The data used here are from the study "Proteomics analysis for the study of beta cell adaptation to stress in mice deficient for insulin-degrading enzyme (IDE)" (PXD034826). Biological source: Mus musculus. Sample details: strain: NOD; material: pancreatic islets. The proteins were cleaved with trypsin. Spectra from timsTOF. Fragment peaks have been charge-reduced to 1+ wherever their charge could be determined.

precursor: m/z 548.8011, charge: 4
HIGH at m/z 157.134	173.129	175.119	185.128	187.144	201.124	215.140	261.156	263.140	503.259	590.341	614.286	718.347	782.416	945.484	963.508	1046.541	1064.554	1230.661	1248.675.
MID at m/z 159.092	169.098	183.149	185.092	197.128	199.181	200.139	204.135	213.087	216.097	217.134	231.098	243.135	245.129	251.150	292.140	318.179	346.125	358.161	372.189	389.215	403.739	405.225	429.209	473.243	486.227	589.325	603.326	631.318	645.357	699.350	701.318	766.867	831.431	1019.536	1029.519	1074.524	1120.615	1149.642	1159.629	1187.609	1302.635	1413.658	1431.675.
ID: [Carbamidomethyl]-ALPGHLKPFETLLSQNQGGK (outside chance); or ALPGH[Carbamidomethyl]LKPFETLLSQNQGGK (outside chance)
Too few site-determining ions to place the modification firmly.
Interpreted peaks for the leading candidate:
718.347: y7
503.259: y5
1230.661: b11-H2O
1248.675: b11
261.156: y3
614.286: y6-NH3
831.431: y8
405.225: int(LPGH)
204.135: y2
389.215: y4
701.318: y7-NH3
631.318: y6
372.189: y4-NH3
292.140: int(PGH)
486.227: y5-NH3